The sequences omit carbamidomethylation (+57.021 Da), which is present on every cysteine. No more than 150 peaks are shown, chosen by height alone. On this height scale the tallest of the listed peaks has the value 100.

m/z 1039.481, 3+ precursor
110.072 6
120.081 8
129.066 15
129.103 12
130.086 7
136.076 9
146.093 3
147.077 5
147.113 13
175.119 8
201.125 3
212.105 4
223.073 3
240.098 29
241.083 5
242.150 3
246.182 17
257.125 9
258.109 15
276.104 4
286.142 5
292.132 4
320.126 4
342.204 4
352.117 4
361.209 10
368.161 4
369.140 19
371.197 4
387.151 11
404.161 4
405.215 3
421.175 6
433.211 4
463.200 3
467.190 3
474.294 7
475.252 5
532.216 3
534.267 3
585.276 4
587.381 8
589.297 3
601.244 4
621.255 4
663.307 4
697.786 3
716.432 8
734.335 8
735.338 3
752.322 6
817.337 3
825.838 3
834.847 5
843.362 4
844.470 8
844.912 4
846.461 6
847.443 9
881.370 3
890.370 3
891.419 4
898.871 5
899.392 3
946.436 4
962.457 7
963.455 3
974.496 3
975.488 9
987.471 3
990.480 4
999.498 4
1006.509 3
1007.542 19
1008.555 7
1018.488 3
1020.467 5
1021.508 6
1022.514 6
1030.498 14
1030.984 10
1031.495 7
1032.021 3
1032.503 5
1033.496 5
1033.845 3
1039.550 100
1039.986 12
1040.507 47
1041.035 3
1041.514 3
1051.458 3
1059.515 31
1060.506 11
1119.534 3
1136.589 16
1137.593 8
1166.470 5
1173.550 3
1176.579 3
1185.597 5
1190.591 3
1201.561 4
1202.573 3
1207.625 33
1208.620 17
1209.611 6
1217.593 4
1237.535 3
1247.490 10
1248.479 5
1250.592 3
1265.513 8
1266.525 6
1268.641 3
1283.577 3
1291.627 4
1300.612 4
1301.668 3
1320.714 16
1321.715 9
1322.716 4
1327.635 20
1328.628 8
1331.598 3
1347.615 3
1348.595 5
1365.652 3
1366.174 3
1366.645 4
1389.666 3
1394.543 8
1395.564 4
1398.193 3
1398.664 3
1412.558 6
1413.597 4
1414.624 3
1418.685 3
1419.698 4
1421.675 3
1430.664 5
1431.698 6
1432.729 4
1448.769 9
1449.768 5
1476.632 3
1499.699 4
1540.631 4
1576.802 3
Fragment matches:
ion	m/z
y(1) +K	147.113
y(2) +V	246.182
y(3) +D	361.209
y(4) +L	474.294
y(5) +L	587.381
y(6) +E	716.432
y(7) +Q	844.470
y(8) +Y	1007.542
y(9) +E	1136.589
y(10) +A	1207.625
y(11) +L	1320.714
y(12) +Q	1448.769
y(13) +Q	1576.802
y(22)++	1365.652
b(2) +EQ	258.109
b(3) +E	387.151
b(9)	1166.470
b(10) +V	1265.513
b(11) +M(ox)	1412.558
b(12) +Q	1540.631
b(13)++ +Q	834.847
b(14)++ +Q	898.871
y(1)-H2O	129.103
y(1)-NH3	130.086
y(10)-NH3	1190.591
y(19)-NH3++	1176.579
y(21)-NH3++	1291.627
y(23)-NH3++	1421.675
b(2)-H2O	240.098
b(2)-NH3	241.083
b(3)-H2O	369.140
b(10)-H2O	1247.490
b(11)-H2O	1394.543
b(11)-H2O++	697.786
b(13)-H2O++	825.838
b(14)-NH3++	890.370
internal-QL	242.150
internal-QQ	257.125
internal-M(ox)Q	276.104
internal-YQ	292.132
internal-LLD	342.204
internal-QEL	371.197
internal-M(ox)QQ	404.161
internal-EYQ	421.175
imm(Y)	136.076
y(9) isotope	1137.593
y(10) isotope	1208.620
b(10) isotope	1266.525
y(11) isotope	1321.715
y(11) 2nd isotope	1322.716
y(12) isotope	1449.768
Possible peptides:
* EQEMTEM(ox)RDVM(ox)QQQLAEYQELLDVK (confidence 0.70)
* EQEM(ox)TEMRDVM(ox)QQQLAEYQELLDVK (confidence 0.30)
Organism: Homo sapiens
Neutral mass: 3115.421 Da

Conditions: Taxon: Homo sapiens. Recorded for this sample: material: integrin adhesion complexes from keratinocytes; time: 72 h culture; extract: DTBP-crosslinked integrin adhesion complex isolation, in-gel trypsin digestion. The digesting enzyme was trypsin. The spectra were recorded on Q Exactive HF.